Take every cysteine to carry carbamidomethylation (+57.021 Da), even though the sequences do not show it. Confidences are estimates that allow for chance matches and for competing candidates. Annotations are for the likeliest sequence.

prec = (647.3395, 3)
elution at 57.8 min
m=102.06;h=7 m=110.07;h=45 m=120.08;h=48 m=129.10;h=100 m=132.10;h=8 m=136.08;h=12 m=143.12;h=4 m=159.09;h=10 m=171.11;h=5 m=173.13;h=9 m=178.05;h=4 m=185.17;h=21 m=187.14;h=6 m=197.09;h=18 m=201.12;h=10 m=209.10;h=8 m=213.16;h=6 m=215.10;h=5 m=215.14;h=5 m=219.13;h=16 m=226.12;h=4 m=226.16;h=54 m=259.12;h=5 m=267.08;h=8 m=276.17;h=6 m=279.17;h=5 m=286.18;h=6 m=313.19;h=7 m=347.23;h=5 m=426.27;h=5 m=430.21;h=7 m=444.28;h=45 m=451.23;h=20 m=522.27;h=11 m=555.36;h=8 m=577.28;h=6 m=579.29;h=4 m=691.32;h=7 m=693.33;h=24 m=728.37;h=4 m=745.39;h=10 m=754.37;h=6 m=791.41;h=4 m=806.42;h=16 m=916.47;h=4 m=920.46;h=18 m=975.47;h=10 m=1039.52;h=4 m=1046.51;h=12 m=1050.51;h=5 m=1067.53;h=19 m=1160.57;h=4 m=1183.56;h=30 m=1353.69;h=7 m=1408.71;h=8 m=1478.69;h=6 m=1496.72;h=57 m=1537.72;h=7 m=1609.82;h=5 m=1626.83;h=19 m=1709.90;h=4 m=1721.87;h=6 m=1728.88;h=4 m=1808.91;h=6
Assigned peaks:
110.07	Imm-H
120.08	Imm-F
132.10	y1
143.12	int AV-CO
159.09	Imm-W
171.11	int AV
197.09	b2-H2O
201.12	y2-H2O
209.10	int HA
215.10	b2
219.13	y2
226.12	b4++
226.16	int PK
276.17	int FK
286.18	a3
313.19	int PKS
347.23	y3
426.27	y4-H2O
430.21	int KWD
444.28	y4
451.23	b4
522.27	b5
577.28	int FKWD
579.29	b6
693.33	b7
728.37	y6-NH3
745.39	y6
806.42	b8
920.46	b9
1050.51	b10-NH3
1067.53	b10
1496.72	b13
1609.82	y14-NH3
1626.83	y14
1721.87	b15
1808.91	b16
Peptide matches:
1. (ac)-TAVHAGNINFKWDPKSL | high
Modifications: acetylation on the N-terminus
Theoretical neutral mass: 1938.9952 Da
Precursor mass error: +0.8 ppm
Explained intensity: 64%
Protein match: Catenin alpha-1 (Ctnna1, P26231)
Protein positions: 2-18
Neutral mass: 1938.997 Da
Order taken from the database: T1-A2, W12-D13

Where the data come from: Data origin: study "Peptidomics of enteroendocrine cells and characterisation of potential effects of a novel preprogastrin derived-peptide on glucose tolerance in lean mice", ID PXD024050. Taxon: Mus musculus. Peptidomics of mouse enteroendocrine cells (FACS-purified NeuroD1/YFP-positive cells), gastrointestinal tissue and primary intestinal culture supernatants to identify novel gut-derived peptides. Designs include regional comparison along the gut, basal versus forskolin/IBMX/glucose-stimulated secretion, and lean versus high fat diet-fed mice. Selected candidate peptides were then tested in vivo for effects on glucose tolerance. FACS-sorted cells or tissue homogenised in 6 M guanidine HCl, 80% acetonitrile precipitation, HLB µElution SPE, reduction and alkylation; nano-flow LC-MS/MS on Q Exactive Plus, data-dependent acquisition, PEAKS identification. The spectra come from peptides that were not subjected to protease digestion.